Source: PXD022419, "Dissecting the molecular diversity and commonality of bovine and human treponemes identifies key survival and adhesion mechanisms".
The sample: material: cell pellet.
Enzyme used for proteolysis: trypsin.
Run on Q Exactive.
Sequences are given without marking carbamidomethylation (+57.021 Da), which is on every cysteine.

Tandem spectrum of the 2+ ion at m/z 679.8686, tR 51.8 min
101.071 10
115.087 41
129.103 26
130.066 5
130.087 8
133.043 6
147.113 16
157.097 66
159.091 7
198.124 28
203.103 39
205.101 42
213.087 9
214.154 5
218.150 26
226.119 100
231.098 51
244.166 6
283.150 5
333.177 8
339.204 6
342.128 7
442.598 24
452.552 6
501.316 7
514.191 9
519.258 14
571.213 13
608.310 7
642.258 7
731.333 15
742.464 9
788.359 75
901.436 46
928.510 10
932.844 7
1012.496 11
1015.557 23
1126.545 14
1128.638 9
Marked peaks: 501.316: y4; 742.464: y6; 1015.557: y9; 1128.638: y10; 231.098: b2; 213.087: b2-18; 203.103: a2; 101.071: Q immonium
ID: TELSADLQLNVR - 0.90
Modified residues: none
Chemical formula: C57H99N17O21
Monoisotopic mass: 1357.7201 Da
Error: +1.8 ppm
Cleavages seen: 4 of 11
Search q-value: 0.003
Protein: Autotransporter domain-containing protein (HMPREF9195_01204, A0AA87NRW3)
Protein positions: 101-112
Residues the ladder does not order: T1-E2, S4-D6, L7-Q8, L9-R12
Probable second peptide in the scan: TMPQIGPDWDAK (2+, m/z 679.83): 147.113: y1; 218.150: y2; 333.177: y3; 519.258: y4; 731.333: y6; 788.359: y7